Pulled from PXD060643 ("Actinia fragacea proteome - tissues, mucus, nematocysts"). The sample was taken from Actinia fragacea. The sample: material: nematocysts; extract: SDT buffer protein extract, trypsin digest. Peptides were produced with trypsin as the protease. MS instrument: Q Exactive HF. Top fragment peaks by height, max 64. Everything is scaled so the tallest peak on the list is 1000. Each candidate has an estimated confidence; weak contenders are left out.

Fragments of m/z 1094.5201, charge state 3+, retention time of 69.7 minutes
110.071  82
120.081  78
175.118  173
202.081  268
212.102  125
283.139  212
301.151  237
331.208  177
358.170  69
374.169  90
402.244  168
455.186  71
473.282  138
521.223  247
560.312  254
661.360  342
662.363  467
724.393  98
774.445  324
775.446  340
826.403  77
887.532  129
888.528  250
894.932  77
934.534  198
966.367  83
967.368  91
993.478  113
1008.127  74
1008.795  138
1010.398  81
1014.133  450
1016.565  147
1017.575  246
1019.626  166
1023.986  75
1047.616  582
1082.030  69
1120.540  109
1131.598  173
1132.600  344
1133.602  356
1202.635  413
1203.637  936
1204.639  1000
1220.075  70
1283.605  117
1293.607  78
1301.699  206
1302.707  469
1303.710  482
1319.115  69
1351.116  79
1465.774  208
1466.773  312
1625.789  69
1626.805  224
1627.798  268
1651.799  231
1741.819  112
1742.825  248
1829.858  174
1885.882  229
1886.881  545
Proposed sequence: AGLPNQDM(ox)EFVQFHPTGIYGAGC(cam)LITEGSR
How sure: 90%
Molecular formula: C143H217N39O46S2
Calculated mass: 3280.5281 Da
Precursor mass error: +3.1 ppm
Share of listed intensity explained: 14%
Bonds covered: 11 of 29
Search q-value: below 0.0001
Protein match: Succinate dehydrogenase [ubiquinone] flavoprotein subunit, mitochondrial (LOC116293155, A0A6P8HUS3)
Location: 283-312
Order not fixed by the main ion series: A1-L3, P4-Q6, E9-F10, V11-F13, P15-G17, G20-S29
Interpreted peaks:
mz,ion
110.07,imm(H)
120.08,imm(F)
175.12,y1
826.40,y16²⁺
894.93,y17²⁺
1014.13,y27³⁺
1023.99,y19-NH3²⁺
1082.03,y20²⁺
1120.54,y11
1220.08,y22²⁺
1283.61,y12
1293.61,y23²⁺
1319.12,y24-CH4SO²⁺
1351.12,y24²⁺
1651.80,y16
1885.88,b17